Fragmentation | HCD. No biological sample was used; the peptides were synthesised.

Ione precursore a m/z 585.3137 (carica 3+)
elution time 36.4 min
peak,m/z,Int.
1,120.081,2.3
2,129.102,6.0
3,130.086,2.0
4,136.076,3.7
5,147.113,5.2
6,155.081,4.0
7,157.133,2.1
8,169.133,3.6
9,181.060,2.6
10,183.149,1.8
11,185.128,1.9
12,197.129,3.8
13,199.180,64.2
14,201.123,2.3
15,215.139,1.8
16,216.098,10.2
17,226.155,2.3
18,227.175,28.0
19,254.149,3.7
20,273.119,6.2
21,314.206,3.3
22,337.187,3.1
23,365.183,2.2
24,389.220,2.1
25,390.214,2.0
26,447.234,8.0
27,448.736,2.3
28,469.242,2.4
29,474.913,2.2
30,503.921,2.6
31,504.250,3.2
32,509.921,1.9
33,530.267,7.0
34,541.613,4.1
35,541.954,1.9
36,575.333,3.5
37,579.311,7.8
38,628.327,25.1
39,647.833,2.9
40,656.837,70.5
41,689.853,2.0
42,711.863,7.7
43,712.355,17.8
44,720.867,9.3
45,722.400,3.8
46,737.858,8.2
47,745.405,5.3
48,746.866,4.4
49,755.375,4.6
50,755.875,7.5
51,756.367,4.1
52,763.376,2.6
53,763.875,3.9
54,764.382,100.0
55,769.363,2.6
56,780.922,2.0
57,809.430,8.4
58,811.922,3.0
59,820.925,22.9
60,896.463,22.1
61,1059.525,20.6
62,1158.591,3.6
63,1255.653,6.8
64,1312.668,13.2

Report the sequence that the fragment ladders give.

The precursor is at m/z 585.3137, its charge is 3+, and its neutral mass is 1752.919 Da.

y ladder, starting at 19.018 for water plus a proton, read from the C-terminus:
y1 147.113: +128.095 = K
y3 390.214: +243.101 = a gap consistent with D + Q, or E + N, or G + W
y4 447.234: +57.020 = G
y5 575.333: +128.099 = K
y6 722.400: +147.067 = F
y7 809.430: +87.030 = S
y8 896.463: +87.033 = S
y9 1059.525: +163.062 = Y
y10 1158.591: +99.066 = V
y11 1255.653: +97.062 = P
y12 1312.668: +57.015 = G
MH+ - last y ion: 441.26 = a gap of unknown composition

b series, read from the N-terminus, starting from a proton (1.007):
b2 227.175: +226.168 = perhaps L/I + L/I
b3 314.206: +87.031 = S

Joining the ladders at b 314.206 and y 1312.668: 128.06 = Q

Partial sequence: <226.168>SQGPVYSSFKG<243.101>K.

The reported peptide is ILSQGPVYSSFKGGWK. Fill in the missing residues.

226.168: IL, 226.168 by calculation
243.101: GW, 243.101 by calculation
The peptide's calculated mass is 1752.920 Da.

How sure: very high, 99%
Annotation: 147.113 is y1, 390.214 is y3, 447.234 is y4, 575.333 is y5, 722.400 is y6, 809.430 is y7, 896.463 is y8, 448.736 is y8++, 1059.525 is y9, 530.267 is y9++, 1158.591 is y10, 1255.653 is y11, 628.327 is y11++, 1312.668 is y12, 656.837 is y12++, 720.867 is y13++, 764.382 is y14++, 509.921 is y14+++, 820.925 is y15++, 227.175 is b2, 314.206 is b3, 129.102 is y1-H2O, 130.086 is y1-NH3, 647.833 is y12-H2O++, 711.863 is y13-H2O++, 712.355 is y13-NH3++, 755.375 is y14-H2O++, 755.875 is y14-NH3++, 811.922 is y15-H2O++, 199.180 is a2, 579.311 is precursor-H2O+++, 155.081 is int. GP, 169.133 is int. PV-CO, 197.129 is int. PV, 201.123 is int. LS, 216.098 is int. SQ, 254.149 is int. GPV, 273.119 is int. SQG, 120.081 is imm. F, 136.076 is imm. Y